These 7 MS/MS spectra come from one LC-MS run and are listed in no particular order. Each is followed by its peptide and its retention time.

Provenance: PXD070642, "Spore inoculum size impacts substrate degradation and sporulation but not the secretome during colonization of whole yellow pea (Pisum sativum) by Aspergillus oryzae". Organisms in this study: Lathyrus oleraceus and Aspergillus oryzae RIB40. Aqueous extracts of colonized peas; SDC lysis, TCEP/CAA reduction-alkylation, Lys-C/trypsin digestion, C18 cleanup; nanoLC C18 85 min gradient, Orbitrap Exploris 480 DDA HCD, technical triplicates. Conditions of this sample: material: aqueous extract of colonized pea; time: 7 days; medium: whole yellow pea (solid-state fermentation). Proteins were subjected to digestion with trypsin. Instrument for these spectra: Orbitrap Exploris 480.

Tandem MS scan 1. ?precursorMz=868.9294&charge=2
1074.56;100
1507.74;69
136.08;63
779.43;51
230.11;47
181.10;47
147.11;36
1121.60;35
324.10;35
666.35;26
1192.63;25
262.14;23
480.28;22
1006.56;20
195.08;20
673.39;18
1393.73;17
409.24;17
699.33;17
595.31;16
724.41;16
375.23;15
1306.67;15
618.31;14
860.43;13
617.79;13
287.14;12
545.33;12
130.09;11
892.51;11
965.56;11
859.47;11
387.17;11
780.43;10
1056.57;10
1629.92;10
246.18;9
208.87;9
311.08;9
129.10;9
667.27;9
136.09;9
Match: TQGGSNADNILADAYVK (almost certain)
Marked peaks: 147.11 y1; 246.18 y2; 409.24 y3; 480.28 y4; 595.31 y5; 666.35 y6; 779.43 y7; 892.51 y8; 1006.56 y9; 1121.60 y10; 1192.63 y11; 1306.67 y12; 1507.74 y15; 230.11 b2; 287.14 b3; 129.10 y1-H2O; 130.09 y1-NH3; 136.08 Imm-Y
Retention time: 53.7 min

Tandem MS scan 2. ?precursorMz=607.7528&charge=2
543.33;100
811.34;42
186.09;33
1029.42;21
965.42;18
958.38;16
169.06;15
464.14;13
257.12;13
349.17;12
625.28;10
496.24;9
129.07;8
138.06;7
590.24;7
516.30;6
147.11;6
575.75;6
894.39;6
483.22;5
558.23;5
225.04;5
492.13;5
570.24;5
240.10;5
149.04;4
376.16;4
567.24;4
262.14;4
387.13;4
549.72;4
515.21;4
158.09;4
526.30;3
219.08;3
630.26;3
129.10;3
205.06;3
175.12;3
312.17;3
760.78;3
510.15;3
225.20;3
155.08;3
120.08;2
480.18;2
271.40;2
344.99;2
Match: GQAM[Oxidation]GEEFSDK (almost certain)
Marked peaks: 147.11 y1; 262.14 y2; 349.17 y3; 496.24 y4; 625.28 y5; 811.34 y7; 958.38 y8; 1029.42 y9; 186.09 b2; 257.12 b3; 129.10 y1-H2O; 894.39 y8-CH4SO; 965.42 y9-CH4SO; 570.24 y10-H2O^2; 169.06 b2-NH3; 240.10 b3-NH3; 387.13 b4-NH3; 158.09 a2; 575.75 prec-CH4SO^2; 205.06 internal-M[Oxidation]G; 219.08 internal-AM[Oxidation]; 120.08 Imm-F
Retention time: 20.2 min

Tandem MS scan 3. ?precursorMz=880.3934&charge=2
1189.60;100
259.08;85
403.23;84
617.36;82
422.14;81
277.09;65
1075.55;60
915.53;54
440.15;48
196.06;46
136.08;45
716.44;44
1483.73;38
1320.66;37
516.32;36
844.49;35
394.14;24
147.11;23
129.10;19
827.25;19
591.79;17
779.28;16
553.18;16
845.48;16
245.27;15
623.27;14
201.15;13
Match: EM[Oxidation]YMNC[Carbamidomethyl]AQVTIGGAAK (almost certain)
Marked peaks: 147.11 y1; 403.23 y5; 516.32 y6; 617.36 y7; 716.44 y8; 844.49 y9; 915.53 y10; 1075.55 y11; 1189.60 y12; 1320.66 y13; 1483.73 y14; 277.09 b2; 440.15 b3; 129.10 y1-H2O; 259.08 b2-H2O; 422.14 b3-H2O; 553.18 b4-H2O; 827.25 b6-H2O; 136.08 Imm-Y
Retention time: 43.5 min

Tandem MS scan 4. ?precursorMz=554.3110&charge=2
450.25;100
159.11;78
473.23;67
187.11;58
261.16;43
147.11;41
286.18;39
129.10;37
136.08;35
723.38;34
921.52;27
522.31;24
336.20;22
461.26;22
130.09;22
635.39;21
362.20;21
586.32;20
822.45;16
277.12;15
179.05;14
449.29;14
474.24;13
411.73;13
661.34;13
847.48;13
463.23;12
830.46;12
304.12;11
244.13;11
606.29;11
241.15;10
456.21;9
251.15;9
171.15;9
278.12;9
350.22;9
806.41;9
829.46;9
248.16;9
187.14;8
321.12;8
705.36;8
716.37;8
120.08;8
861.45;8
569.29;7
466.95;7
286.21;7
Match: SVVVHLPDNK (almost certain)
Marked peaks: 147.11 y1; 261.16 y2; 473.23 y4; 586.32 y5; 723.38 y6; 362.20 y6^2; 822.45 y7; 411.73 y7^2; 921.52 y8; 461.26 y8^2; 187.11 b2; 286.18 b3; 522.31 b5; 635.39 b6; 847.48 b8; 129.10 y1-H2O; 130.09 y1-NH3; 244.13 y2-NH3; 456.21 y4-NH3; 569.29 y5-NH3; 829.46 b8-H2O; 159.11 a2; 251.15 internal-HL; 336.20 internal-VVH; 350.22 internal-VHL; 449.29 internal-VVHL; 463.23 internal-HLPD
Retention time: 34.8 min

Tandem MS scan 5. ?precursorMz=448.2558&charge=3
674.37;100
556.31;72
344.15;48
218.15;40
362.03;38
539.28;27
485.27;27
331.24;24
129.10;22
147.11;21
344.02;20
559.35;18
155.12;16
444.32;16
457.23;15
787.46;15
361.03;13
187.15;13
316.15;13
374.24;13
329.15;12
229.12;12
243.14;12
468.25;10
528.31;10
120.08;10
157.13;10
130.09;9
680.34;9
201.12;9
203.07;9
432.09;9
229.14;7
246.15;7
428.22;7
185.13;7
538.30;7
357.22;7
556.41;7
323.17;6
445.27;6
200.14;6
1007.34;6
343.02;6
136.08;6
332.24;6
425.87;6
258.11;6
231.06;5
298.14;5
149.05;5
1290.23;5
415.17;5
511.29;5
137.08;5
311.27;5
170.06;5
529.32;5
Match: KVEQAIDDIIAK (almost certain)
Marked peaks: 147.11 y1; 218.15 y2; 331.24 y3; 444.32 y4; 559.35 y5; 674.37 y6; 787.46 y7; 357.22 b3; 485.27 b4; 243.14 b4^2; 556.31 b5; 129.10 y1-H2O; 130.09 y1-NH3; 200.14 y2-H2O; 201.12 y2-NH3; 468.25 b4-NH3; 538.30 b5-H2O; 539.28 b5-NH3; 157.13 internal-AI-CO; 185.13 internal-AI; 203.07 internal-DD-CO; 229.12 internal-VE; 231.06 internal-DD; 258.11 internal-EQ; 329.15 internal-EQA; 344.15 internal-IDD; 428.22 internal-VEQA
Retention time: 46.8 min

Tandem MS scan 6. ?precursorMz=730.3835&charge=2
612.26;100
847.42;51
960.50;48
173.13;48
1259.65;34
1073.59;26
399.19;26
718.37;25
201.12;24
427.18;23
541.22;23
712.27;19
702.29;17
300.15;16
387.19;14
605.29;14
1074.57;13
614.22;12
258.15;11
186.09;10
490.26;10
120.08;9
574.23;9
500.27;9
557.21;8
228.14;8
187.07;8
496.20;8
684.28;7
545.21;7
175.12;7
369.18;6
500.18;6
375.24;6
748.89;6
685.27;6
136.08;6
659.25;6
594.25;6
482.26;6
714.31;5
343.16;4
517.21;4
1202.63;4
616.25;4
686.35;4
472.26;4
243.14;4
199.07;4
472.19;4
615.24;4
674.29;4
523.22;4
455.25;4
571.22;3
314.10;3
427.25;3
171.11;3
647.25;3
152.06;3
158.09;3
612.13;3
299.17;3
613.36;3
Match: SLGELLELDDTVR (almost certain)
Marked peaks: 175.12 y1; 375.24 y3; 490.26 y4; 605.29 y5; 718.37 y6; 847.42 y7; 960.50 y8; 1073.59 y9; 1202.63 y10; 1259.65 y11; 201.12 b2; 258.15 b3; 387.19 b4; 500.27 b5; 613.36 b6; 158.09 y1-NH3; 369.18 b4-H2O; 482.26 b5-H2O; 173.13 a2; 171.11 internal-LG; 187.07 internal-GE; 243.14 internal-EL; 300.15 internal-LGE
Retention time: 72.9 min

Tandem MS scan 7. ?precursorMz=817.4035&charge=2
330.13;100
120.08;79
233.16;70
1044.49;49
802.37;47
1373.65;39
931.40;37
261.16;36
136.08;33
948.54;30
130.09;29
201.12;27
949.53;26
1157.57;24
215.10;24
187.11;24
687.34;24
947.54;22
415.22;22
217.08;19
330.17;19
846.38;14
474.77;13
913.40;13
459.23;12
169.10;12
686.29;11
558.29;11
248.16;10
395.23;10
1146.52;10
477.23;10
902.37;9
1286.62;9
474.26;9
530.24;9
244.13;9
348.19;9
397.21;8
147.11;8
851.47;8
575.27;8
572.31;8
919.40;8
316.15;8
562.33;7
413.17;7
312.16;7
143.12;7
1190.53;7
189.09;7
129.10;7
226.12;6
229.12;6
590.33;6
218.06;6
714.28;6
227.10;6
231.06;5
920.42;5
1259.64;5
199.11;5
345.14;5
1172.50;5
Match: FLSELLEDEYFTK (almost certain)
Marked peaks: 147.11 y1; 248.16 y2; 395.23 y3; 558.29 y4; 687.34 y5; 802.37 y6; 931.40 y7; 1044.49 y8; 1157.57 y9; 1286.62 y10; 1373.65 y11; 261.16 b2; 348.19 b3; 477.23 b4; 590.33 b5; 129.10 y1-H2O; 130.09 y1-NH3; 913.40 y7-H2O; 459.23 b4-H2O; 572.31 b5-H2O; 233.16 a2; 562.33 a5; 189.09 internal-SE-CO; 201.12 internal-LS; 217.08 internal-SE; 120.08 Imm-F; 136.08 Imm-Y
Retention time: 74.5 min